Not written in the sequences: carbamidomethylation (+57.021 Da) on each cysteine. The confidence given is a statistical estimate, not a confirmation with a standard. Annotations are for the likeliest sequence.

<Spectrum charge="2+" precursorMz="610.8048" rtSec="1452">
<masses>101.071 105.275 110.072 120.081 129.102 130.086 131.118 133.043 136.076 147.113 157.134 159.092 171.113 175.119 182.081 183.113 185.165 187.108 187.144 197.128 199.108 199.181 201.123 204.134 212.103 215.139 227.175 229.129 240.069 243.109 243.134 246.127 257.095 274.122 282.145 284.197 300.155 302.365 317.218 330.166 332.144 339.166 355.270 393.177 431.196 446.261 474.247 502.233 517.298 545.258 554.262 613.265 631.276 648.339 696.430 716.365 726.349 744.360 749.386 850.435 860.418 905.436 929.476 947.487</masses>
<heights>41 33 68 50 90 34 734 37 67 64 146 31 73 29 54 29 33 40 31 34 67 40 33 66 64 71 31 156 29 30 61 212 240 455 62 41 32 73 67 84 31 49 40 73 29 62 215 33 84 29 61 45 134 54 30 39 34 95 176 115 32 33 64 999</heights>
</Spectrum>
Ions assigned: 147.113: y(1) +K, 204.134: y(2) +G, 317.218: y(3) +L, 446.261: y(4) +E, 517.298: y(5) +A, 648.339: y(6) +M, 749.386: y(7) +T, 850.435: y(8) +T, 947.487: y(9) +P, 474.247: y(9)^2+, 554.262: y(10)^2+ +C, 274.122: b(2) +LC, 129.102: y(1)-H2O, 130.086: y(1)-NH3, 187.108: y(2)-NH3, 929.476: y(9)-H2O, 545.258: y(10)-H2O^2+, 246.127: a(2), 171.113: int. LG, 199.108: int. PT, 215.139: int. EL-CO, 243.134: int. EL, 282.145: int. PTT-H2O, 300.155: int. PTT, 431.196: int. PTTM, 502.233: int. PTTMA, 631.276: int. PTTMAE, 133.043: Imm-C(cam)
Top candidate: LCPTTMAELGK
Confidence: very high
Lower-ranked matches: none
Modified residues: only the fixed ones
Monoisotopic mass: 1219.5941 Da
Matched intensity: 56%
Cleavages seen: 10 of 10
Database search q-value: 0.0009
Specificity: one end was not made by the enzyme
Stretches of unproven order: none

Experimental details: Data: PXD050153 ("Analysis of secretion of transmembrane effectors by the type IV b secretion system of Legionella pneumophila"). The analysed material came from Legionella pneumophila. The protease used was trypsin. The instrument in this experiment was Q Exactive; ions were fragmented by HCD.